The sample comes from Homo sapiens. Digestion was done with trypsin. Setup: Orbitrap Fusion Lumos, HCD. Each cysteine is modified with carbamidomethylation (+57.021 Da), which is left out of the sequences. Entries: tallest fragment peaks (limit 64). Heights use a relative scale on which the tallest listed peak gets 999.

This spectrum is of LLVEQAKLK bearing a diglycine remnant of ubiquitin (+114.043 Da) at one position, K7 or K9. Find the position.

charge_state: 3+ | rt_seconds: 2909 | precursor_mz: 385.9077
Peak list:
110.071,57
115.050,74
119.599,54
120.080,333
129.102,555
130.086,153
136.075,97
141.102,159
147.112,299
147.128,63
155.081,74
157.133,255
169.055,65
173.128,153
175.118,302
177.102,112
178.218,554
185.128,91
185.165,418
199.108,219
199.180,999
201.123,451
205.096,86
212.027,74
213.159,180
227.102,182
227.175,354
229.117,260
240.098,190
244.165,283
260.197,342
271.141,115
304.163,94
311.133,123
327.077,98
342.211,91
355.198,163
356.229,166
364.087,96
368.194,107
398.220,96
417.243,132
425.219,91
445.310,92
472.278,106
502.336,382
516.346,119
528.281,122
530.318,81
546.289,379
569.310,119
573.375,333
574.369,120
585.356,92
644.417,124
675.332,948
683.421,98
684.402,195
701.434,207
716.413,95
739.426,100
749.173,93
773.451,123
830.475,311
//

The peptide is LLVEQAK(gg)LK; the site is K7. Take y1 at 147.112 and y2 at 260.197: this evidence fits K7 and not K9.

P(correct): 99%
Peaks accounted for: [(129.102, "y1-18"), (130.086, "y1-17"), (147.112, "y1"), (199.180, "a2"), (227.175, "b2"), (260.197, "y2"), (502.336, "y3"), (573.375, "y4"), (684.402, "y5-17"), (701.434, "y5"), (830.475, "y6")]